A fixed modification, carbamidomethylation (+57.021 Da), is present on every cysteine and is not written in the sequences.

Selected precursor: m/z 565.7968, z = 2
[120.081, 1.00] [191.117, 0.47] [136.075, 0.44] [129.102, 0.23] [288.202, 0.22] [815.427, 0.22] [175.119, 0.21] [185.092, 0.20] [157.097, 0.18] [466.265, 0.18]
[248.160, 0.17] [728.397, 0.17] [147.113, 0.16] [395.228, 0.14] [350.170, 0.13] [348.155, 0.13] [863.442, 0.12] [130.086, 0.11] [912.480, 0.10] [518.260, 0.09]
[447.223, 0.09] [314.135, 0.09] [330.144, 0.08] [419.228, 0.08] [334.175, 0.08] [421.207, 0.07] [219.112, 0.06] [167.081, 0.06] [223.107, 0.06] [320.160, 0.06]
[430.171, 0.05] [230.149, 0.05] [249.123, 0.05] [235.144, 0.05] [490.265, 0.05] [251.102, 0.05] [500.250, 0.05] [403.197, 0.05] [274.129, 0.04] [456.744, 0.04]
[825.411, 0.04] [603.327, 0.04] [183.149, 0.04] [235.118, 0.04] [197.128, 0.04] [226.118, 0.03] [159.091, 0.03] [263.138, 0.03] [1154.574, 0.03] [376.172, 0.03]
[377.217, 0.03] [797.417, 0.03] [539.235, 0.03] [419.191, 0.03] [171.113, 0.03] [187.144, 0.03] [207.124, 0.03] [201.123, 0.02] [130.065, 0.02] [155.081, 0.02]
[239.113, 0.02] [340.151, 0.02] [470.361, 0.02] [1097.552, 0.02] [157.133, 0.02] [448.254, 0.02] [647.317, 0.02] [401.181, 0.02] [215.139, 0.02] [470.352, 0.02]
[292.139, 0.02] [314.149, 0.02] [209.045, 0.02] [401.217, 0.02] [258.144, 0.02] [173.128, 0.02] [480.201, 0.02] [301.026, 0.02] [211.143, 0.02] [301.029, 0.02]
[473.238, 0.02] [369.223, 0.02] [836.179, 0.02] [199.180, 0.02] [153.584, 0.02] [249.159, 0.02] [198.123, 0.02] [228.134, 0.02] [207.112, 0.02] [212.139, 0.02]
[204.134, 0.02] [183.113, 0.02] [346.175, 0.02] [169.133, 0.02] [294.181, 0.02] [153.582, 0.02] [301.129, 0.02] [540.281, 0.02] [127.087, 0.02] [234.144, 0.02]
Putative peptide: AFPSYVAFTK [99%]
PTMs: none | Molecular formula: C56H79N11O14 | Monoisotopic mass: 1129.5808 Da | Precursor mass error: -1.5 ppm | Cleavages seen: 7 of 9 | Precursor neutral mass: 1129.579 Da | Residues whose order the peaks leave open: A1-F2, Y5-V6
Annotated peaks: 120.081 imm F, 129.102 y1-H2O, 130.086 y1-NH3, 136.075 imm Y, 147.113 y1, 157.097 internal PS-CO, 167.081 internal PS-H2O, 171.113 internal VA, 185.092 internal PS, 191.117 a2, 219.112 b2, 223.107 internal SY-CO, 230.149 y2-H2O, 235.144 internal YV-CO, 248.160 y2, 249.123 internal FT, 251.102 internal SY, 263.138 internal YV, 320.160 internal AFT, 330.144 internal PSY-H2O, 334.175 internal YVA, 348.155 internal PSY, 350.170 internal SYV, 377.217 y3-H2O, 395.228 y3, 403.197 b4, 419.228 internal VAFT, 421.207 internal SYVA, 447.223 internal PSYV, 448.254 y4-H2O, 456.744 y8²⁺, 466.265 y4, 518.260 internal PSYVA, 647.317 b6-H2O, 728.397 y6, 797.417 y7-H2O, 815.427 y7, 912.480 y8

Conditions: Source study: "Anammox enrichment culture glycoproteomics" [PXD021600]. Organisms in this study: Candidatus Kuenenia stuttgartensis and Candidatus Brocadia sapporoensis. The sample: material: enrichment culture biomass. Protease: trypsin. The instrument in this experiment was Q Exactive; ions were fragmented by HCD.